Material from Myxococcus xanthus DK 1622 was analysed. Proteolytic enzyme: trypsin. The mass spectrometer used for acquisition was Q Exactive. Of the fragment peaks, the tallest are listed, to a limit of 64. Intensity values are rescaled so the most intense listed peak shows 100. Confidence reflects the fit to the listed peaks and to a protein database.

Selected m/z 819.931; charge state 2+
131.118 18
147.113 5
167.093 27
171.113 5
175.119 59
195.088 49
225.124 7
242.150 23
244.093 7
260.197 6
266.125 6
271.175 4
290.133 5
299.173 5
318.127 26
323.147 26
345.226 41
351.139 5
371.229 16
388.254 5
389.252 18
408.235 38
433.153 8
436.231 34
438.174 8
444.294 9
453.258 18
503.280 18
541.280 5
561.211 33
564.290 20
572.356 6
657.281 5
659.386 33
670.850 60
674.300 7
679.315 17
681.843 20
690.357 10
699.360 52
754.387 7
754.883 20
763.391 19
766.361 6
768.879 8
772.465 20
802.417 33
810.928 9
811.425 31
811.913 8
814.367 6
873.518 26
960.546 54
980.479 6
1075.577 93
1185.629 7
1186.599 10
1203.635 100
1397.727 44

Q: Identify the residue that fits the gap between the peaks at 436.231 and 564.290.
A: A gap of 128.059 fits glutamine (Q), residue mass 128.059.

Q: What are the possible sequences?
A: LQGHQDSTLSQVGLR
Estimated probability: 99%
Lower-ranked matches: none

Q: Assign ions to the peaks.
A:
  167.093 internal-GH-CO
  171.113 internal-GL
  175.119 y1
  195.088 internal-GH
  225.124 b2-NH3
  242.150 b2
  244.093 internal-QD
  266.125 internal-HQ
  271.175 a3
  299.173 b3
  323.147 internal-QGH
  345.226 y3
  408.235 a4
  436.231 b4
  438.174 internal-GHQD
  444.294 y4
  564.290 b5
  572.356 y5
  659.386 y6
  670.850 y12++
  679.315 b6
  690.357 y13-H2O++
  699.360 y13++
  754.387 y14-H2O++
  754.883 y14-NH3++
  763.391 y14++
  772.465 y7
  810.928 prec-H2O++
  811.425 prec-NH3++
  873.518 y8
  960.546 y9
  980.479 b9
  1075.577 y10
  1185.629 y11-H2O
  1186.599 y11-NH3
  1203.635 y11
  1397.727 y13

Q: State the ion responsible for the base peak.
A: That's y11 at m/z 1203.635, in other words the last 11 residues (QDSTLSQVGLR), charge 1+.

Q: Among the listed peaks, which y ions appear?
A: y1, y3, y4, y5, y6, y7, y8, y9, y10, y11, y12, y13 and y14.

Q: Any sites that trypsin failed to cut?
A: None were missed.